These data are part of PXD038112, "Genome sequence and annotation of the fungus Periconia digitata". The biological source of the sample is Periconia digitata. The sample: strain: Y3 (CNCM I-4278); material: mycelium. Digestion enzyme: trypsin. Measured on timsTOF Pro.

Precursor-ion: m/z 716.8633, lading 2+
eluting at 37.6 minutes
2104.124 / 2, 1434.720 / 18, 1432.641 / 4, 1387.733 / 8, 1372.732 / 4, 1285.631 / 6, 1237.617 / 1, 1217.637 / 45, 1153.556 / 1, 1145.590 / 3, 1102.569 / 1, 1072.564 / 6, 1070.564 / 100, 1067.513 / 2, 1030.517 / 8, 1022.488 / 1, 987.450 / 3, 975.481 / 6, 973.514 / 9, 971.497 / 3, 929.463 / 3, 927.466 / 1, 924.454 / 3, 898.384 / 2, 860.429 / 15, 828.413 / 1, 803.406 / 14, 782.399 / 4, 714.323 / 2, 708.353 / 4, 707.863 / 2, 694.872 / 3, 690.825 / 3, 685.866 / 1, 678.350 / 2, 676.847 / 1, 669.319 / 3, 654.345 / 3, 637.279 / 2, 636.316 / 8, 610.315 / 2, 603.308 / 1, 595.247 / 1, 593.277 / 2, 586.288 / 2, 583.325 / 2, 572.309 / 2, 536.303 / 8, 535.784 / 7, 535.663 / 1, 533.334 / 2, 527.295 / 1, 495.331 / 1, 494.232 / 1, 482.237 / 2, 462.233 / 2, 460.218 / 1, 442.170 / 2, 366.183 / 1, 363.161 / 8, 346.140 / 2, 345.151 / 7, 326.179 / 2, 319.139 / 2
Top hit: NTFPIGPLMWEK
Est. probability: 99%
Chemical formula: C68H101N15O17S
Calculated mass: 1431.7221 Da
Precursor error: -7.0 ppm
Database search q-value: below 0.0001
From protein: CRAL-TRIO domain-containing protein (PDIGIT_LOCUS12020, A0A9W4XNW9)
Organism: Periconia digitata
Precursor neutral mass: 1431.712 Da
Order not shown by the fragments: N1-T2, P7-L8, W10-K12
Ion assignments: {"b3-H2O": 345.151, "b3-NH3": 346.140, "b3": 363.161, "b4": 460.218, "y3": 462.233, "y9++": 535.784, "y4": 593.277, "prec-H2O++": 707.863, "prec-NH3++": 708.353, "y6": 803.406, "y7": 860.429, "b9": 971.497, "y8": 973.514, "y9": 1070.564, "y10": 1217.637}